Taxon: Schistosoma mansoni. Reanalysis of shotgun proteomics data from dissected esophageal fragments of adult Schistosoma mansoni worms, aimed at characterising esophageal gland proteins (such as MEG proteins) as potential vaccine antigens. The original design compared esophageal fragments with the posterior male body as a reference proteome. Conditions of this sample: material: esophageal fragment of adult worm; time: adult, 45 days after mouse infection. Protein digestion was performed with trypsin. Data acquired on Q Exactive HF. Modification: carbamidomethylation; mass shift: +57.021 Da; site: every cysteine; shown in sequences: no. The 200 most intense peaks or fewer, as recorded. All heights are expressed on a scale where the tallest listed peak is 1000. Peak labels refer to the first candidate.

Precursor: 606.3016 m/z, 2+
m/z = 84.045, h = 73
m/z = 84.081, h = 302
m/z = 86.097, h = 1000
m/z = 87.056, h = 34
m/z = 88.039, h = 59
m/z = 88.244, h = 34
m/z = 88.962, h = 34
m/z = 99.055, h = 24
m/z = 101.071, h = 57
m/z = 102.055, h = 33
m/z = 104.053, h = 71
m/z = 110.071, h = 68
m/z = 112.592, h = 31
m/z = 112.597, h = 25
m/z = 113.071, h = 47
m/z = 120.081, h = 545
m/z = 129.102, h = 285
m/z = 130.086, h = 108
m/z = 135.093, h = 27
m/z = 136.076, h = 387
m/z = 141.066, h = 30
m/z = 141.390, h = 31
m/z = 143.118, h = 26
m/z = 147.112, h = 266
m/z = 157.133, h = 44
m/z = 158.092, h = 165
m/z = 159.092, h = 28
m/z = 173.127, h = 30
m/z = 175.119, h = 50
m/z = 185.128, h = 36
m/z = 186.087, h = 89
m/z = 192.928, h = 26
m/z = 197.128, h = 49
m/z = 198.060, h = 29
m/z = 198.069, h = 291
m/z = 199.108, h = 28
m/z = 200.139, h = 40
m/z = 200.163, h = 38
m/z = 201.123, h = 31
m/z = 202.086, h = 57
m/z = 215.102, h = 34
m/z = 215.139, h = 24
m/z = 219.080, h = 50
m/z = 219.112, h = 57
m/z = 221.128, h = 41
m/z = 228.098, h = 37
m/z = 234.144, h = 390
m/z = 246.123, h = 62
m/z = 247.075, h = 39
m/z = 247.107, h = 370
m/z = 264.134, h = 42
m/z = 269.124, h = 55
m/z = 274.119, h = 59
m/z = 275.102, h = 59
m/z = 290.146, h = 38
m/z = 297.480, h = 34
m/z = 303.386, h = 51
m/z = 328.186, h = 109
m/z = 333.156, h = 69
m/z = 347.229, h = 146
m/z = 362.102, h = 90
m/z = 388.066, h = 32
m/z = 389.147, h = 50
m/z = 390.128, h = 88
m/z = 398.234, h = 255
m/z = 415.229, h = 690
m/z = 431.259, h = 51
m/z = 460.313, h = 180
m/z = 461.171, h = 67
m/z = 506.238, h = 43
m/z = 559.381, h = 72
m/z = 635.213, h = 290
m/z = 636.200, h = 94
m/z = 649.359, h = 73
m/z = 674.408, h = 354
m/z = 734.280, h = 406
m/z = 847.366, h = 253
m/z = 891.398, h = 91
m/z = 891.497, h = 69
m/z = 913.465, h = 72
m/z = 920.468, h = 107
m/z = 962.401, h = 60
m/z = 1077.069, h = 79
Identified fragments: 147.112 = y(1) +K; 234.144 = y(2) +S; 347.229 = y(3) +L; 460.313 = y(4) +L; 559.381 = y(5) +V; 674.408 = y(6) +D; 920.468 = y(8) +DM; 129.102 = y(1)-H2O; 130.086 = y(1)-NH3; 274.119 = b(2)-H2O; 275.102 = b(2)-NH3; 389.147 = b(3)-H2O; 390.128 = b(3)-NH3; 635.213 = b(5)-H2O; 636.200 = b(5)-NH3; 734.280 = b(6)-H2O; 847.366 = b(7)-H2O; 101.071 = a(1); 264.134 = a(2); 173.127 = internal LS-CO; 201.123 = internal LS; 215.102 = internal DV; 219.080 = internal DM-CO; 247.075 = internal DM; 328.186 = internal DVL; 362.102 = internal DMD; 461.171 = internal DMDV; 84.045 = imm Q-NH3; 84.081 = imm K-NH3; 86.097 = imm L/I; 88.039 = imm D; 104.053 = imm M; 136.076 = imm Y
Rank 1: QYDMDVLLSK (confidence 0.99)
Mods: none; Calculated monoisotopic mass: 1210.5904 Da; Precursor error: -1.4 ppm; Bonds covered: 7 of 9; Source protein: Putative thioredoxin-like protein (G4VMK4)